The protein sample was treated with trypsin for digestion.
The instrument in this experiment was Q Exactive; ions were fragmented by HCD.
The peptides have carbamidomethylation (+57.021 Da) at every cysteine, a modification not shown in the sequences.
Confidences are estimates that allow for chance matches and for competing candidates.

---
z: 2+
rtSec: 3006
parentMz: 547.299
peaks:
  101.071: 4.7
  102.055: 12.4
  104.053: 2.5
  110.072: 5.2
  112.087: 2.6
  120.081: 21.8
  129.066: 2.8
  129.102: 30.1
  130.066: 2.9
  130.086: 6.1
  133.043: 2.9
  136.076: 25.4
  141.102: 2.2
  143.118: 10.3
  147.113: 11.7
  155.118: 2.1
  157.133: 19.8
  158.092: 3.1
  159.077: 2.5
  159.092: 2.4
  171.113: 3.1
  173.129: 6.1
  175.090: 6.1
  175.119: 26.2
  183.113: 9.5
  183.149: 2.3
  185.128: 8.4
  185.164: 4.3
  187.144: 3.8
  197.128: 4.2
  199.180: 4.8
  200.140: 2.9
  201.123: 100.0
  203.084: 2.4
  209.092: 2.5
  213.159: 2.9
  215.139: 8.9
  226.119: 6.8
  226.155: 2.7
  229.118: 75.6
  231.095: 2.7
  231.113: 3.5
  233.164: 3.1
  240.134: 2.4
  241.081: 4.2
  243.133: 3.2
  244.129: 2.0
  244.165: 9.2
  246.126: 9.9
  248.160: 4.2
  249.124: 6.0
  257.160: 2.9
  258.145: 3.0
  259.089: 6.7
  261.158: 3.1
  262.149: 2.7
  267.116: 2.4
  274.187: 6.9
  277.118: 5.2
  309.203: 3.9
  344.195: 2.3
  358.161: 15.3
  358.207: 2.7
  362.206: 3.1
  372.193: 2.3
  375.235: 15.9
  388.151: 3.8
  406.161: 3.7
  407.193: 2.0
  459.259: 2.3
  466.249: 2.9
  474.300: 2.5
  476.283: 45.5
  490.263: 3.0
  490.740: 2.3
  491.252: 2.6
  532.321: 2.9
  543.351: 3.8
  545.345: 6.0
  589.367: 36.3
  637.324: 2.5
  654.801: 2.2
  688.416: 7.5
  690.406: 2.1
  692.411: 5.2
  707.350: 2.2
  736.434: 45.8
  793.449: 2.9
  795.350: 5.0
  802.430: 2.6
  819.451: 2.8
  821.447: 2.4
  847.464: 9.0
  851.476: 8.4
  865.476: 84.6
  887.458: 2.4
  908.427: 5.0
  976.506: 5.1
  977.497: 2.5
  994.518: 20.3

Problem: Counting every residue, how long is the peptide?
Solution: A total of 9 residues.

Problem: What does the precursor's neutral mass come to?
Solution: From (m/z − 1.00728) × 2 we get 1092.583 Da.

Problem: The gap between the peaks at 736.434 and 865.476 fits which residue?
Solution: A residue mass of 129.043, that of glutamate (E), matches the observed gap of 129.042.

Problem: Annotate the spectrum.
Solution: 175.119 (y1), 274.187 (y2), 375.235 (y3), 476.283 (y4), 589.367 (y5), 736.434 (y6), 865.476 (y7), 994.518 (y8), 229.118 (b2), 358.161 (b3), 158.092 (y1-NH3), 257.160 (y2-NH3), 358.207 (y3-NH3), 459.259 (y4-NH3), 847.464 (y7-H2O), 976.506 (y8-H2O), 977.497 (y8-NH3), 201.123 (a2), 187.144 (int LT-CO), 197.128 (int LT-H2O), 215.139 (int LT), 233.164 (int FL-CO), 249.124 (int EF-CO), 261.158 (int FL), 277.118 (int EF), 344.195 (int FLT-H2O), 362.206 (int FLT), 388.151 (int EEF-H2O), 406.161 (int EEF), 491.252 (int EFLT), 102.055 (immonium E), 112.087 (immonium R-NH3), 120.081 (immonium F)

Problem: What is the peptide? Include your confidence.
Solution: VEEFLTTVR
How sure: 99%
Next best: n/a
Likely co-fragmented peptide: DKYGVFPLR, charge 2, m/z 547.80; its peaks: 244.129 (b2), 407.193 (b3), 532.321 (y4), 688.416 (y6), 851.476 (y7)